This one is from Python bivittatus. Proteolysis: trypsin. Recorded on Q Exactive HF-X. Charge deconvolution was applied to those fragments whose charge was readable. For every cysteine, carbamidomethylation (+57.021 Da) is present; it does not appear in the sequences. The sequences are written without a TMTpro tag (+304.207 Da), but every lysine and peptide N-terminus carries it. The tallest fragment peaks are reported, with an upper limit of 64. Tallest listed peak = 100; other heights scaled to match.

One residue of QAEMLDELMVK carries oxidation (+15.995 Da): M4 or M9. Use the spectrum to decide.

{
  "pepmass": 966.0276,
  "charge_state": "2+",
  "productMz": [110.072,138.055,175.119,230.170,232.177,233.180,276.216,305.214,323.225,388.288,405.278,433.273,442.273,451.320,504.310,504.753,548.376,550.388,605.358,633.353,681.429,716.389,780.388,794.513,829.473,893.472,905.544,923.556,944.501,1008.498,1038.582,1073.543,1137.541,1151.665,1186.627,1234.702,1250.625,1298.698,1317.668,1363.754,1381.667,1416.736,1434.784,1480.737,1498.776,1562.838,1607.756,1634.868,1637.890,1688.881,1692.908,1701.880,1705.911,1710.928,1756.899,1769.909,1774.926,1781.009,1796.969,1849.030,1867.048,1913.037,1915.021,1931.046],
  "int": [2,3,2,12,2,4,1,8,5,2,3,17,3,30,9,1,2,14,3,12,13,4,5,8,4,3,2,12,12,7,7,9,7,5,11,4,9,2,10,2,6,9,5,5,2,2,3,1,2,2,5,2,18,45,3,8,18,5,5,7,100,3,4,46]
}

ion(s): y3 at 681.429, y5 at 923.556 and b8 at 1250.625 | fits: M4 | does not fit: M9. Modification site M4, peptide QAEM(+15.99)LDELMVK.

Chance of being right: 99%
What each peak is: cleaved tag at 305.214 | a1 at 405.278 | b1 at 433.273 | y1 at 451.320 | b2 at 504.310 | y2 at 550.388 | a3 at 605.358 | b3 at 633.353 | y3 at 681.429 | b4-CH4SO at 716.389 | b4 at 780.388 | y4 at 794.513 | b5-CH4SO at 829.473 | b5 at 893.472 | y5-H2O at 905.544 | y5 at 923.556 | b6-CH4SO at 944.501 | b6 at 1008.498 | y6 at 1038.582 | b7-CH4SO at 1073.543 | b7 at 1137.541 | y7 at 1151.665 | b8-CH4SO at 1186.627 | y8-CH4SO at 1234.702 | b8 at 1250.625 | y8 at 1298.698 | b9-CH4SO at 1317.668 | y9-CH4SO at 1363.754 | b9 at 1381.667 | b10-CH4SO at 1416.736 | y10-CH4SO at 1434.784 | b10 at 1480.737 | y10 at 1498.776 | precursor at 1931.046